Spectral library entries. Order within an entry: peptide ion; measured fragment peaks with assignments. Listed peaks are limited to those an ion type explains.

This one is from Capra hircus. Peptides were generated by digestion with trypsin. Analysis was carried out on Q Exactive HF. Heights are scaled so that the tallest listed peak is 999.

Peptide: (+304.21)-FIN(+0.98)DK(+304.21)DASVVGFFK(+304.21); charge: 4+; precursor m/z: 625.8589
299.70 134 y2 2+
305.21 385 whole tag
424.28 114 a1
451.32 999 y1
452.27 815 b1
565.36 330 b2
598.38 671 y2
614.36 100 b5 2+
663.36 101 b3-NH3
671.87 406 b6 2+
680.39 209 b3
707.39 193 b7 2+
741.90 562 b8-H2O 2+
745.45 122 y3
750.91 418 b8 2+
778.38 173 internal N(+0.98)DK(+304.21)D
791.43 74 b9-H2O 2+
795.42 124 b4
800.45 120 b9 2+
802.47 361 y4
Conf.: confident

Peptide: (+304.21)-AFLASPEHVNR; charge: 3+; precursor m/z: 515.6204
102.06 183 imm(E)
110.07 507 imm(H)
175.12 228 y1
237.14 108 internal HV
263.15 167 y4 2+
289.16 157 y2
305.21 225 whole tag
364.16 150 internal PEH
376.25 964 b1
388.23 233 y3
495.32 261 a2
523.31 999 b2
525.29 466 y4
608.40 87 a3
636.41 314 b3
654.33 174 y5
707.44 113 b4
734.36 92 y6-NH3
751.38 375 y6
838.41 141 y7
909.46 183 y8
Conf.: confident

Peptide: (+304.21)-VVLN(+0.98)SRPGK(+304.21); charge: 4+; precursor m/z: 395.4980
303.20 109 y3 2+
359.17 76 internal N(+0.98)SR
376.28 113 a1
404.28 999 b1
424.77 827 y5 2+
482.28 368 y6 2+
503.34 133 b2
538.82 206 y7 2+
588.36 83 y8 2+
605.39 265 y3
Conf.: confident

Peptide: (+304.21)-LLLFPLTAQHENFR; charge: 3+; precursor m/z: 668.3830
101.07 75 imm(Q)
110.07 279 imm(H)
175.12 124 y1
183.15 240 internal PL-CO
211.14 127 internal PL
227.18 75 internal LL
249.10 84 internal HE-H2O
267.11 57 internal HE
294.18 110 internal PLT-H2O
305.21 145 whole tag
312.19 68 internal PLT
322.19 50 y2
351.67 76 y5 2+
390.30 70 a1
418.29 852 b1
436.23 141 y3
503.38 127 a2
531.38 999 b2
565.27 130 y4
616.46 104 a3
644.46 616 b3
702.33 218 y5
763.54 63 a4
791.53 272 b4
813.37 53 y6-NH3
830.39 107 y6
901.43 173 y7
1002.47 207 y8
1115.55 86 y9
1212.61 193 y10
1213.61 200 y10 isotope
Conf.: confident